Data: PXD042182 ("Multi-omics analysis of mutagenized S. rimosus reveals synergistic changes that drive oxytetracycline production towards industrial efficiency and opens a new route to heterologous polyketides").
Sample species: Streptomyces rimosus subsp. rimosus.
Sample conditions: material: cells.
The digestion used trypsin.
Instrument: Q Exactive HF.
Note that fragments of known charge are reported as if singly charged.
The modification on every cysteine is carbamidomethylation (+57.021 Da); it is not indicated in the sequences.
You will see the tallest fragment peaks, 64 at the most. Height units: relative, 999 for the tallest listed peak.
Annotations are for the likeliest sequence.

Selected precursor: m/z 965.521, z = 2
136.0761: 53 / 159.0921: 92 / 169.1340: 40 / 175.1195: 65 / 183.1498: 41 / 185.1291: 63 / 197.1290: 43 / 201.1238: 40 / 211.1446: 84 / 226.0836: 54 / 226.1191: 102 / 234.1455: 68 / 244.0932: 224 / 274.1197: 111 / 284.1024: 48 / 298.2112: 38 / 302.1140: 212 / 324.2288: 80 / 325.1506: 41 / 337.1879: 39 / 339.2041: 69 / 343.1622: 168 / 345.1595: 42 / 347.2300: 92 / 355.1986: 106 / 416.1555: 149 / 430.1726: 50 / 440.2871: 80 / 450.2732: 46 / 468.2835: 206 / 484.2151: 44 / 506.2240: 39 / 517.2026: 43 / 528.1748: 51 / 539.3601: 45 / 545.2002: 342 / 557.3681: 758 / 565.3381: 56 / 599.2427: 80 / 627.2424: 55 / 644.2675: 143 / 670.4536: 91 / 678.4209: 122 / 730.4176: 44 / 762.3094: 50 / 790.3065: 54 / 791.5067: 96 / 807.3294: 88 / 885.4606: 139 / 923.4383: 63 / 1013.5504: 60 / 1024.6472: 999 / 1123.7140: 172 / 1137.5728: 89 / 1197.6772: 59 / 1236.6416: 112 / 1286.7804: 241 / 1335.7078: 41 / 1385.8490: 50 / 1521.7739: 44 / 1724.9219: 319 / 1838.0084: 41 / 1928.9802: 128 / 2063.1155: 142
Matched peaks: {"y2 +SK": 234.1455, "y3 +I": 347.2300, "y5 +PI": 557.3681, "y6 +L": 670.4536, "y10": 1024.6472, "y11 +V": 1123.7140, "y12 +Y": 1286.7804, "y13 +V": 1385.8490, "b2 +DW": 302.1140, "b3 +N": 416.1555, "b4 +E": 545.2002, "b5 +V": 644.2675, "b6 +Y": 807.3294, "y5-H2O": 539.3601, "b2-H2O": 284.1024, "b4-NH3": 528.1748, "b5-NH3": 627.2424, "b6-NH3": 790.3065, "a2": 274.1197, "a4": 517.2026, "int VP-CO": 169.1340, "int LP-CO": 183.1498, "int VP": 197.1290, "int SL": 201.1238, "int LP": 211.1446, "int NE-H2O": 226.0836, "int NE": 244.0932, "int LLP": 324.2288, "int NEV-H2O": 325.1506, "int NEV": 343.1622, "int PGSL": 355.1986, "int WNE": 430.1726, "int PGSLL": 468.2835, "int NEVY": 506.2240, "int PGSLLP": 565.3381, "imm(Y)": 136.0761, "imm(W)": 159.0921}
Proposed sequence: DWNEVYVPGSLLPIISK
Probability correct: 99%
Formula: C91H140N20O26
Cleavages seen: 10 of 16
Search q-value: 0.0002